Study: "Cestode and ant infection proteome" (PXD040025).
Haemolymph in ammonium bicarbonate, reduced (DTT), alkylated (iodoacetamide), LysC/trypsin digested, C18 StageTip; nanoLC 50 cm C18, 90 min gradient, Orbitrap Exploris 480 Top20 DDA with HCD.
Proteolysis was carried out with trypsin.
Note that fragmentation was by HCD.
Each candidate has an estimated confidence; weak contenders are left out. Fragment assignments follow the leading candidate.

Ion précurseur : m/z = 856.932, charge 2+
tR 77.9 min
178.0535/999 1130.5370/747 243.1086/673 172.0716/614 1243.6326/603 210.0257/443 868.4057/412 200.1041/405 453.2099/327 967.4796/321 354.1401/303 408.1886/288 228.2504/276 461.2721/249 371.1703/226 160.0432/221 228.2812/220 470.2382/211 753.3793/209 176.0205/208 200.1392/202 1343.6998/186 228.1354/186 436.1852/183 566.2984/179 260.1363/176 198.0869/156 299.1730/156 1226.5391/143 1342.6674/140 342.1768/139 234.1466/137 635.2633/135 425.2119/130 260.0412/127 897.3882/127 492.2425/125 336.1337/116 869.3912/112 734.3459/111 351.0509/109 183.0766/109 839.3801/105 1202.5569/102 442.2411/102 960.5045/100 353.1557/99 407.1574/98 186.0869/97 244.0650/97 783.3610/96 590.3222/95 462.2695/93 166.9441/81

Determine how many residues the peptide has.
Number of residues: 15.

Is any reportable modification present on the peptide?
No.

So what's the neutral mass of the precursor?
1711.849 Da, where the mass equals 2 times (m/z − 1.00728).

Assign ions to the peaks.
y9 1130.54, b3 243.11, b2 172.07, y10 1243.63, y7 868.41, int. AQ 200.10, b5-NH3 453.21, y8 967.48, b4-NH3 354.14, y4 461.27, b4 371.17, b5 470.24, y6 753.38, int. QV-CO 200.14, int. QV 228.14, b6-NH3 566.30, int. AQV 299.17, y11 1342.67, y2 234.15, a5 442.24, b4-H2O 353.16, int. YEN 407.16, int. NA 186.09, y5 590.32

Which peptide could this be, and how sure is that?
GNAQVIYVDYENISK - 99%